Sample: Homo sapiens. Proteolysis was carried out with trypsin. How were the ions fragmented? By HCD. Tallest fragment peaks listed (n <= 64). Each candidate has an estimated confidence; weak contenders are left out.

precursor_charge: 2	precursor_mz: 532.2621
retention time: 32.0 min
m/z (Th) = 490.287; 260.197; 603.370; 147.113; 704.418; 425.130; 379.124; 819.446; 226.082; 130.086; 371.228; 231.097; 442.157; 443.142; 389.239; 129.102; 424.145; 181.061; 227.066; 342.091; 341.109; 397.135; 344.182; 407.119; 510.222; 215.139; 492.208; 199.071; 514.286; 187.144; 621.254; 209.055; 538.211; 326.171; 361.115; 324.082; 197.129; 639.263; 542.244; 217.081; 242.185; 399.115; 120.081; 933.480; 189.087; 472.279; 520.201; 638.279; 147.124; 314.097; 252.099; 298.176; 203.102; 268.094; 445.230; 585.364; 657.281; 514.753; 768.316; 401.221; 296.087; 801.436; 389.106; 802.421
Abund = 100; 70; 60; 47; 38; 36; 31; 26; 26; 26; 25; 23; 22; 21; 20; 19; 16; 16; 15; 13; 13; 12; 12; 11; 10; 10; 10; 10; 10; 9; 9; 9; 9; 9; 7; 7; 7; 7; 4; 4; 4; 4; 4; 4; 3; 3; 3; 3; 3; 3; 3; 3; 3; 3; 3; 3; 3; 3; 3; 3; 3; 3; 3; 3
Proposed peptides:
1. EN(+0.98)DTLTEIK - 0.90
2. ENDTLTEIK isolated at M+1 - 0.10
Mods: deamidation on N2
Molecular formula: C44H74N10O20
Precursor mass error: +1.5 ppm
Backbone bonds with an ion: 7 of 8
Taxon: Homo sapiens
Precursor neutral mass: 1062.510 Da
Residues the ladder does not order: E1-N2
Explained peaks, taking the likeliest candidate:
y1: 147.113
y2: 260.197
y3: 389.239
y4: 490.287
y5: 603.370
y6: 704.418
y7: 819.446
y1-H2O: 129.102
y1-NH3: 130.086
y2-H2O: 242.185
y3-H2O: 371.228
y4-H2O: 472.279
y5-H2O: 585.364
y7-H2O: 801.436
y7-NH3: 802.421
y7-H2O^2: 401.221
b2-H2O: 227.066
b3-H2O: 342.091
b4-H2O: 443.142
a2: 217.081
internal TL-CO: 187.144
internal TL-H2O: 197.129
internal TE-CO: 203.102
internal TL: 215.139
internal TE: 231.097
internal LTE-H2O: 326.171
internal LTE: 344.182
internal TLTE: 445.230